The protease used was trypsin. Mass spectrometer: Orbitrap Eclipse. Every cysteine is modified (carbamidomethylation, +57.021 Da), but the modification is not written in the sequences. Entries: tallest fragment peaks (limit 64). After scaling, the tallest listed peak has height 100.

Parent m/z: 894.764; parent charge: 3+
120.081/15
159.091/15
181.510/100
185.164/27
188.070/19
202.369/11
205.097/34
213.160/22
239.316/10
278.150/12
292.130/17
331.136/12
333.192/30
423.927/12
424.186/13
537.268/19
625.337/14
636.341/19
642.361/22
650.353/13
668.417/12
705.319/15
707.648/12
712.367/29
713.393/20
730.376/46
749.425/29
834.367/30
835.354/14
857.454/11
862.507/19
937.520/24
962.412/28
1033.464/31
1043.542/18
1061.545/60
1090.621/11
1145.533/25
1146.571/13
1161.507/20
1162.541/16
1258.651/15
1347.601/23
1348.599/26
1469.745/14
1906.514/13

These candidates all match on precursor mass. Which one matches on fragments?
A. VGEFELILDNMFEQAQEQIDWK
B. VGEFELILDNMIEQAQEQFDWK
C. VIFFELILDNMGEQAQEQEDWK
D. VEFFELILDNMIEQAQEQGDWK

Answer: C
Matched b and y ions stand at 1 for A, 1 for B, 12 for C and 1 for D.

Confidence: 0.99
Peak identities:
333.192	y2
705.319	y5
834.367	y6
962.412	y7
1033.464	y8
1161.507	y9
1347.601	y11
213.160	b2
636.341	b5
749.425	b6
862.507	b7
1090.621	b9
185.164	a2
424.186	internal FFE
537.268	internal IFFE
120.081	imm F
159.091	imm W
1348.599	y11 isotope